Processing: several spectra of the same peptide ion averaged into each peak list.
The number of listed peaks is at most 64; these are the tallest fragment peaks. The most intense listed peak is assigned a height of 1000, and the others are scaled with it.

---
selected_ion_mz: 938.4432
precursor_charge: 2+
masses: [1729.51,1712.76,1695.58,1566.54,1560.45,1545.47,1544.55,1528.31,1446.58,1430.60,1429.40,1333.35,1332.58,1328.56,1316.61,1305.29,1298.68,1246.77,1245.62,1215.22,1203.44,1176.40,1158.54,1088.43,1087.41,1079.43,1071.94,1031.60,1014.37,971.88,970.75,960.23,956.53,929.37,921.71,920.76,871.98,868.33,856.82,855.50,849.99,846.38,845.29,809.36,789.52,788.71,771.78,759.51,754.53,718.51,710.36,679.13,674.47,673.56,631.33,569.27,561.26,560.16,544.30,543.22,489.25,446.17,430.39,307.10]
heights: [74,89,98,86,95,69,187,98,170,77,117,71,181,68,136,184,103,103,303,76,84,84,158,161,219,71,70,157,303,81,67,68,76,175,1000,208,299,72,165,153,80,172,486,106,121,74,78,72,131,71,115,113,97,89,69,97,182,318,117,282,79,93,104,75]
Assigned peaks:
  446.17 y4
  560.16 y5
  673.56 y6
  845.29 y8
  1087.41 y10
  1158.54 y11
  1245.62 y12
  1332.58 y13
  1446.58 y14
  430.39 b4
  631.33 b6
  718.51 b7
  789.52 b8
  1031.60 b10
  1203.44 b12
  1316.61 b13
  1544.55 b15
  1729.51 b17
  543.22 y5-NH3
  956.53 y9-NH3
  1014.37 b10-NH3
  1298.68 b13-H2O
  1712.76 b17-NH3
  929.37 parent-H2O^2
  846.38 y8 iso1
  1246.77 y12 iso1
  1545.47 b15 iso1
Proposed peptide: TSQLNSSANQGDINNNAK (confidence 99%)
Mods: none | Elemental formula: C73H122N26O32 | Matched intensity: 47% | Bonds covered: 11 of 17

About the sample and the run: The specimen is from Plasmodium falciparum. The fragments were produced by CID. MS2 resolution: low (0.5 m/z tolerance).